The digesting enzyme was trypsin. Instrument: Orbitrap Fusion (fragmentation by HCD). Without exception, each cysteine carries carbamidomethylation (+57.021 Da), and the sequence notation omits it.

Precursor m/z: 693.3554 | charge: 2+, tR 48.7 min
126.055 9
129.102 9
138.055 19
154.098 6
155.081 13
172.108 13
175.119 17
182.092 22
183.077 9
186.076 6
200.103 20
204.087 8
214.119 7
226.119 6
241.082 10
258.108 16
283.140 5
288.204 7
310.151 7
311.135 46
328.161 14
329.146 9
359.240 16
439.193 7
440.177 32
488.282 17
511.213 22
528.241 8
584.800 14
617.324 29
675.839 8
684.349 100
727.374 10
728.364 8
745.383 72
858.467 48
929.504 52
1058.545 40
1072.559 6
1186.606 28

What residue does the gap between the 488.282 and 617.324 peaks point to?
The step is 129.042; glutamate (E) has residue mass 129.043 and matches it.

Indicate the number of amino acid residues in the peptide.
12 residues in total.

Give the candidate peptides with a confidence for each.
QAQEAIQEEAIR (confidence 99%)

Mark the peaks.
172.108: a2, 175.119: y1, 182.092: b2-H2O, 183.077: b2-NH3, 200.103: b2, 258.108: QE internal, 288.204: y2, 310.151: b3-H2O, 311.135: b3-NH3, 328.161: b3, 329.146: AQE internal, 359.240: y3, 439.193: b4-H2O, 440.177: b4-NH3, 488.282: y4, 511.213: b5-NH3, 528.241: b5, 584.800: y10-H2O^2, 617.324: y5, 684.349: precursor-H2O^2, 727.374: y6-H2O, 745.383: y6, 858.467: y7, 929.504: y8, 1058.545: y9, 1186.606: y10

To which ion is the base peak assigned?
The ion at m/z 684.349 is precursor-H2O^2, corresponding to the whole peptide after loss of water.